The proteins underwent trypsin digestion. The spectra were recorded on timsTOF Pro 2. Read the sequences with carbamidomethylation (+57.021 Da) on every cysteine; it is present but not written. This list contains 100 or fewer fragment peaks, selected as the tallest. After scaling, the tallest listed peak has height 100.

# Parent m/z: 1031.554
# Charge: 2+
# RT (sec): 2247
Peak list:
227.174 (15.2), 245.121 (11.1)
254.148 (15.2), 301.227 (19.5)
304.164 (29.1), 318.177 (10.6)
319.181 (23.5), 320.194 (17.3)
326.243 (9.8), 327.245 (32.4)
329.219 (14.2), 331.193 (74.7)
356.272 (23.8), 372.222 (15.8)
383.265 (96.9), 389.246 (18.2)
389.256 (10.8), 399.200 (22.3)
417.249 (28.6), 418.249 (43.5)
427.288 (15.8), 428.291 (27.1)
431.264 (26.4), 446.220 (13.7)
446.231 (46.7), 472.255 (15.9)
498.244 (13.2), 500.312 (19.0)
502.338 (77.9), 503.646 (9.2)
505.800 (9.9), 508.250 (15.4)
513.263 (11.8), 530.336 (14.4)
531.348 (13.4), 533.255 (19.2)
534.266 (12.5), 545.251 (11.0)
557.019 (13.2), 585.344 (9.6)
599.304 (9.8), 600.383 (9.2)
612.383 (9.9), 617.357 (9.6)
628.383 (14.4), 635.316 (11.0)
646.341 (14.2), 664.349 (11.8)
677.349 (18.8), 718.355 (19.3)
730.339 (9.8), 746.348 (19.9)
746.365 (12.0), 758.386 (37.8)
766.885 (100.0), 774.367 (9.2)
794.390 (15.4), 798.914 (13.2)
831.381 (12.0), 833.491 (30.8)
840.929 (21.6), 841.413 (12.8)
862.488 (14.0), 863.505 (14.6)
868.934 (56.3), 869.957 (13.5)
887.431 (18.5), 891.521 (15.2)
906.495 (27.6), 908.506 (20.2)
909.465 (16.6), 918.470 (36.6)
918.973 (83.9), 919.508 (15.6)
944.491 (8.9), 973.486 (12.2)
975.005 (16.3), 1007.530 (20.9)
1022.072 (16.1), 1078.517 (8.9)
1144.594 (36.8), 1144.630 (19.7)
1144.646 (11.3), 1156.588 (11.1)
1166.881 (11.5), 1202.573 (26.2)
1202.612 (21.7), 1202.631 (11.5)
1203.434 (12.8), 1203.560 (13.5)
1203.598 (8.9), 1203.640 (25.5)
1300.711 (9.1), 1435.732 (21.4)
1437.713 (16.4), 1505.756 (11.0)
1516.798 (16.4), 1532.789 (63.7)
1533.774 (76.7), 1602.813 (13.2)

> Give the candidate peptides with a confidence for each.
LIVGFPAYGHTFILSDPSK
Match probability: 98%
Alternative assignments: nothing close

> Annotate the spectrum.
331.193 y3, 446.220 y4, 533.255 y5, 646.341 y6, 906.495 y8, 1007.530 y9, 1144.594 y10, 1435.732 y13, 718.355 y13++, 1532.789 y14, 766.885 y14++, 868.934 y16++, 918.470 y17++, 975.005 y18++, 227.174 b2, 326.243 b3, 383.265 b4, 530.336 b5, 758.386 y14-NH3++, 909.465 y17-H2O++, 502.338 a5, 304.164 internal VGF, 417.249 internal IVGF

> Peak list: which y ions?
y3, y4, y5, y6, y8, y9, y10, y13, y14, y16, y17 and y18.

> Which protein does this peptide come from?
Chitinase-like protein 3 (Chil3, O35744), residues 260 to 278 (not unique: other genes encoding it, 1).

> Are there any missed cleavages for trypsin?
It has none.

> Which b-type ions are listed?
b2, b3, b4 and b5.